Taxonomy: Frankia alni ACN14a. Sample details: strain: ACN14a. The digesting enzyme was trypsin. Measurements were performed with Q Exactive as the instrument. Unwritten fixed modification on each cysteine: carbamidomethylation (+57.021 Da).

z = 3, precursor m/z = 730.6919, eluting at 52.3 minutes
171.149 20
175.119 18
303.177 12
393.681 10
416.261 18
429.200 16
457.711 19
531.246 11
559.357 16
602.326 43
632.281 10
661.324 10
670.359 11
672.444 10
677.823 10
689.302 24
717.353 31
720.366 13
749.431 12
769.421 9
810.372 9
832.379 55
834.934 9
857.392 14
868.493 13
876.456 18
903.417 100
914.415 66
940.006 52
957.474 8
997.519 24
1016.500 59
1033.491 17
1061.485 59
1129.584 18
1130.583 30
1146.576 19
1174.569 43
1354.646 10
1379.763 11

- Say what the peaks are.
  [(175.119, "y1"), (303.177, "y3"), (393.681, "b8^2"), (416.261, "y4"), (429.200, "b9^2"), (457.711, "b10^2"), (531.246, "b11^2"), (602.326, "y6"), (632.281, "b6"), (689.302, "b7"), (717.353, "y7"), (832.379, "y8"), (857.392, "b9"), (903.417, "y9"), (914.415, "b10"), (1016.500, "y10"), (1033.491, "a11"), (1061.485, "b11"), (1129.584, "y11"), (1146.576, "a12"), (1174.569, "b12")]

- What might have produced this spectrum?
  * RSEGAMGPAGFLIADDGEIGAR, probability 99%

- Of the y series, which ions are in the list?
  y1, y3, y4, y6, y7, y8, y9, y10 and y11.